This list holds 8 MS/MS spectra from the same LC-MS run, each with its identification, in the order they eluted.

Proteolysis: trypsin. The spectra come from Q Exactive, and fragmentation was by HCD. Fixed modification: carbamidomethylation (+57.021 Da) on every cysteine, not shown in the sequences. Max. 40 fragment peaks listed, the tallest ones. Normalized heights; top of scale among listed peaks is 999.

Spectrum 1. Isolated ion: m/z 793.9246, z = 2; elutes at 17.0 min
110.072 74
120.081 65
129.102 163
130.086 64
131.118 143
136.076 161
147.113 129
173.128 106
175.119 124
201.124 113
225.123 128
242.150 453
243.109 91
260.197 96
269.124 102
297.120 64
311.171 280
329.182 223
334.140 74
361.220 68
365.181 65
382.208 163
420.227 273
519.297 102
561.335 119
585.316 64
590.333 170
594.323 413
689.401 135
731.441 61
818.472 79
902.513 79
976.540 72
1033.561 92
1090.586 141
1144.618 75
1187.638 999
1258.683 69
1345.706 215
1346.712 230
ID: IQSAPGGGTSAVSISVR - 0.90
Interpreted peaks:
* 175.119 = y1
* 361.220 = y3
* 561.335 = y5
* 731.441 = y7
* 818.472 = y8
* 976.540 = y10
* 1033.561 = y11
* 1090.586 = y12
* 1187.638 = y13
* 594.323 = y13^2
* 1258.683 = y14
* 1345.706 = y15
* 242.150 = b2
* 329.182 = b3
* 585.316 = y13-H2O^2
* 225.123 = b2-NH3
* 311.171 = b3-H2O
* 382.208 = b4-H2O
* 173.128 = int SI-CO
* 201.124 = int SI
* 269.124 = int PGGG
* 1346.712 = y15 isotope

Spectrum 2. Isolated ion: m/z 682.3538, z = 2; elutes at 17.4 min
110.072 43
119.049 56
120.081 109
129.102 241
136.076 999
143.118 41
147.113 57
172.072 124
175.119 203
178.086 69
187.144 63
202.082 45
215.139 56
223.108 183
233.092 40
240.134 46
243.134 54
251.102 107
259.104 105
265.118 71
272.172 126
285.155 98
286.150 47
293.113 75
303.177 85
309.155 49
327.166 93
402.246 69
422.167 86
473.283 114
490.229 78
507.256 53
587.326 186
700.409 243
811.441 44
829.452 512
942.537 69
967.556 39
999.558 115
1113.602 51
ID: YSNGIELNAVQR - 0.99
Interpreted peaks:
* 175.119 = y1
* 303.177 = y2
* 402.246 = y3
* 473.283 = y4
* 587.326 = y5
* 700.409 = y6
* 829.452 = y7
* 942.537 = y8
* 999.558 = y9
* 1113.602 = y10
* 251.102 = b2
* 422.167 = b4
* 286.150 = y2-NH3
* 811.441 = y7-H2O
* 233.092 = b2-H2O
* 223.108 = a2
* 172.072 = int NG
* 202.082 = int SN
* 215.139 = int IE-CO
* 243.134 = int IE
* 259.104 = int SNG
* 285.155 = int NGI
* 136.076 = imm. Y

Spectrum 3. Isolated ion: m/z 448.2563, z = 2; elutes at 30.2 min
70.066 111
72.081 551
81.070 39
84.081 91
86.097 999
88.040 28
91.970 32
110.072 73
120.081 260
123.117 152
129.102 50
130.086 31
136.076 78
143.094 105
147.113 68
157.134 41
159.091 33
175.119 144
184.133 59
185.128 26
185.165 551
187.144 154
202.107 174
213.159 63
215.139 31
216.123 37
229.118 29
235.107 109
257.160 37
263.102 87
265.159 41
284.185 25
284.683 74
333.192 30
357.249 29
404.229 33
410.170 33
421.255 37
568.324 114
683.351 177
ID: VIDFFVR - 0.95
Interpreted peaks:
* 175.119 = y1
* 421.255 = y3
* 568.324 = y4
* 683.351 = y5
* 213.159 = b2
* 257.160 = y2-NH3
* 404.229 = y3-NH3
* 185.165 = a2
* 229.118 = int ID
* 235.107 = int DF-CO
* 263.102 = int DF
* 410.170 = int DFF
* 72.081 = imm. V
* 86.097 = imm. L/I
* 88.040 = imm. D
* 120.081 = imm. F

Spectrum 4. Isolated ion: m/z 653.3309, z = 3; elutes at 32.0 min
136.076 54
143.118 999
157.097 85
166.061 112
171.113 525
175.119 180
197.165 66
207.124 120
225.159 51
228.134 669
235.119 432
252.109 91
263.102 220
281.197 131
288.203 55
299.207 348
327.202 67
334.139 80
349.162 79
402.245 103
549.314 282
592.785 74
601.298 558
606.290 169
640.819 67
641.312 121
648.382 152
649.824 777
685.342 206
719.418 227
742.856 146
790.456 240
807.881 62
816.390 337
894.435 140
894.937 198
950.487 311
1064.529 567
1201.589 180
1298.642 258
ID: GLGVFDAPHNCAAVFNLR - 0.99
Interpreted peaks:
* 175.119 = y1
* 288.203 = y2
* 402.245 = y3
* 549.314 = y4
* 648.382 = y5
* 719.418 = y6
* 790.456 = y7
* 950.487 = y8
* 1064.529 = y9
* 1201.589 = y10
* 601.298 = y10^2
* 1298.642 = y11
* 649.824 = y11^2
* 685.342 = y12^2
* 742.856 = y13^2
* 816.390 = y14^2
* 171.113 = b2
* 228.134 = b3
* 327.202 = b4
* 592.785 = y10-NH3^2
* 641.312 = y11-NH3^2
* 807.881 = y14-NH3^2
* 143.118 = a2
* 299.207 = a4
* 157.097 = int GV
* 207.124 = int PH-CO
* 235.119 = int PH
* 252.109 = int HN
* 263.102 = int FD
* 334.139 = int FDA
* 349.162 = int PHN

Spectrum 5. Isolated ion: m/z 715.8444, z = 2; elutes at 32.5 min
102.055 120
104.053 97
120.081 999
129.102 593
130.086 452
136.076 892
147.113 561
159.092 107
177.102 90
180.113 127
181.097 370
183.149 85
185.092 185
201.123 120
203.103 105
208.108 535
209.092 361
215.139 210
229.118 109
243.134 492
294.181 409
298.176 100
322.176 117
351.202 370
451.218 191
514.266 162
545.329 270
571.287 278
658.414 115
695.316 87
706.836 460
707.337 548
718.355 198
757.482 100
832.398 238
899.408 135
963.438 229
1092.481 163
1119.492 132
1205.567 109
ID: QPIEMNFGYGFK - 0.99
Interpreted peaks:
* 147.113 = y1
* 294.181 = y2
* 351.202 = y3
* 514.266 = y4
* 571.287 = y5
* 718.355 = y6
* 832.398 = y7
* 963.438 = y8
* 1092.481 = y9
* 1205.567 = y10
* 129.102 = y1-H2O
* 130.086 = y1-NH3
* 208.108 = b2-H2O
* 209.092 = b2-NH3
* 322.176 = b3-NH3
* 451.218 = b4-NH3
* 695.316 = b6-H2O
* 899.408 = b8-H2O
* 1119.492 = b10-H2O
* 706.836 = precursor-H2O^2
* 215.139 = int IE-CO
* 243.134 = int IE
* 102.055 = imm. E
* 104.053 = imm. M
* 120.081 = imm. F
* 136.076 = imm. Y
* 707.337 = precursor-H2O^2 isotope

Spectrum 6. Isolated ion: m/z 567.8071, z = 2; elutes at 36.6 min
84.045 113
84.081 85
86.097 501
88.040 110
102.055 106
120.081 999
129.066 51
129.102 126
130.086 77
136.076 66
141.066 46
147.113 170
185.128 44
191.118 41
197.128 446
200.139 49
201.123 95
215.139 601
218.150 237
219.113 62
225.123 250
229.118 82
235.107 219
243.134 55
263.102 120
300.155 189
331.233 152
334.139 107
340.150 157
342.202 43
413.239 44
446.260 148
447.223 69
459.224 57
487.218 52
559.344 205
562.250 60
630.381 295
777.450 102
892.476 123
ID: ELDFALDIAK - 0.99
Interpreted peaks:
* 147.113 = y1
* 218.150 = y2
* 331.233 = y3
* 446.260 = y4
* 559.344 = y5
* 630.381 = y6
* 777.450 = y7
* 892.476 = y8
* 243.134 = b2
* 129.102 = y1-H2O
* 130.086 = y1-NH3
* 200.139 = y2-H2O
* 201.123 = y2-NH3
* 225.123 = b2-H2O
* 340.150 = b3-H2O
* 487.218 = b4-H2O
* 102.055 = a1
* 215.139 = a2
* 185.128 = int AL
* 191.118 = int FA-CO
* 219.113 = int FA
* 229.118 = int LD
* 235.107 = int DF-CO
* 263.102 = int DF
* 300.155 = int ALD
* 334.139 = int DFA
* 342.202 = int LDI
* 413.239 = int ALDI
* 447.223 = int LDFA
* 84.045 = imm. E-H2O
* 84.081 = imm. K-NH3
* 86.097 = imm. L/I
* 88.040 = imm. D
* 120.081 = imm. F

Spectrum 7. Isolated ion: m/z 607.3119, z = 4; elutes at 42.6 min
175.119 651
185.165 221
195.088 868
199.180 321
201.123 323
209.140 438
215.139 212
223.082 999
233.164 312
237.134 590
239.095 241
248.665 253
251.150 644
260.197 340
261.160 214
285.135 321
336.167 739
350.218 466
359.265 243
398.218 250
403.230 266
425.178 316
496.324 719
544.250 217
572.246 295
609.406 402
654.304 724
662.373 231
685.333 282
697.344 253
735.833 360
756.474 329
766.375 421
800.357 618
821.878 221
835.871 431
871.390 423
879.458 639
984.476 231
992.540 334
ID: GTEHFLADIHGEYEAFLHVLK - 0.99
Interpreted peaks:
* 260.197 = y2
* 359.265 = y3
* 496.324 = y4
* 248.665 = y4^2
* 609.406 = y5
* 756.474 = y6
* 425.178 = b4
* 572.246 = b5
* 685.333 = b6
* 871.390 = b8
* 984.476 = b9
* 654.304 = b12^2
* 735.833 = b13^2
* 800.357 = b14^2
* 835.871 = b15^2
* 544.250 = a5
* 350.218 = int LHV
* 398.218 = int HFL

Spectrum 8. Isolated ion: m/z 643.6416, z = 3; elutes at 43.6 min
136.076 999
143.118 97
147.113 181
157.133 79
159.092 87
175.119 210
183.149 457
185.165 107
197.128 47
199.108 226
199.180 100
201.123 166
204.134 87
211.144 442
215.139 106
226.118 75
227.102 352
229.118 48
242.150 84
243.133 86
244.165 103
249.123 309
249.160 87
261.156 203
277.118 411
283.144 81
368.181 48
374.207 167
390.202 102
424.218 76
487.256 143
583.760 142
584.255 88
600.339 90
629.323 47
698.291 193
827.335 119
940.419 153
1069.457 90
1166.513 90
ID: FELPIYPELENCYNK - 0.99
Interpreted peaks:
* 147.113 = y1
* 261.156 = y2
* 424.218 = y3
* 584.255 = y4
* 698.291 = y5
* 827.335 = y6
* 940.419 = y7
* 1069.457 = y8
* 1166.513 = y9
* 583.760 = y9^2
* 277.118 = b2
* 390.202 = b3
* 487.256 = b4
* 600.339 = b5
* 249.123 = a2
* 183.149 = int LP-CO
* 199.108 = int PE-CO
* 211.144 = int LP
* 215.139 = int EL-CO
* 227.102 = int PE
* 243.133 = int EL
* 374.207 = int PIY
* 136.076 = imm. Y